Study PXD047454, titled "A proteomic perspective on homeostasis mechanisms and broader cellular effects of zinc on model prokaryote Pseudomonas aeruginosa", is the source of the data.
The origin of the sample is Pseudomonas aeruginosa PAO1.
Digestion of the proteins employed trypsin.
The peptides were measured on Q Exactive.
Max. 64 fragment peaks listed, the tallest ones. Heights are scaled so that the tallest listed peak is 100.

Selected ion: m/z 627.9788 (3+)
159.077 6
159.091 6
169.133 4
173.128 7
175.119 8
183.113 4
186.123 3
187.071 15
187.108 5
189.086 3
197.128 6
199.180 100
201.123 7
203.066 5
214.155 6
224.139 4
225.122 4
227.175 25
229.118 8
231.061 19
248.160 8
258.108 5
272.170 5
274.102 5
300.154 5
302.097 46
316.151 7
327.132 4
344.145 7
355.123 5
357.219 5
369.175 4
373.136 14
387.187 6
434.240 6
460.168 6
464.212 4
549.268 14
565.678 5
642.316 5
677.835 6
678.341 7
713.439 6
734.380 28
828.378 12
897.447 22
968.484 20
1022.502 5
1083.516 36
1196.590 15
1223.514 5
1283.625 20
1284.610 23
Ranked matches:
1. LLDDAASLDAYGKDWTK - 99%
Mods: none | Molecular formula: C84H128N20O29 | Precursor error: -0.6 ppm | Matched intensity: 81% | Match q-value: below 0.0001 | Protein: D-2-hydroxyglutarate dehydrogenase (PA0317, Q9I6H4) | Order not shown by the fragments: D3-A5, G12-K13, T16-K17
Fragment annotation:
- internal AS, 159.077
- imm W, 159.091
- internal SL-CO, 173.128
- internal SL-H2O, 183.113
- internal GK, 186.123
- internal DA, 187.071
- a2, 199.180
- internal SL, 201.123
- internal DD-CO, 203.066
- b2, 227.175
- internal LD, 229.118
- internal DD, 231.061
- y2, 248.160
- internal DAA, 258.108
- internal LDA, 300.154
- internal DDA, 302.097
- internal SLD, 316.151
- internal LDD, 344.145
- internal DDAA, 373.136
- internal ASLD, 387.187
- y3, 434.240
- internal YGKD, 464.212
- y4, 549.268
- y11++, 642.316
- y12++, 677.835
- y12++ M+1, 678.341
- y6, 734.380
- y15++, 828.378
- y7, 897.447
- y8, 968.484
- y9, 1083.516
- y10, 1196.590
- y11, 1283.625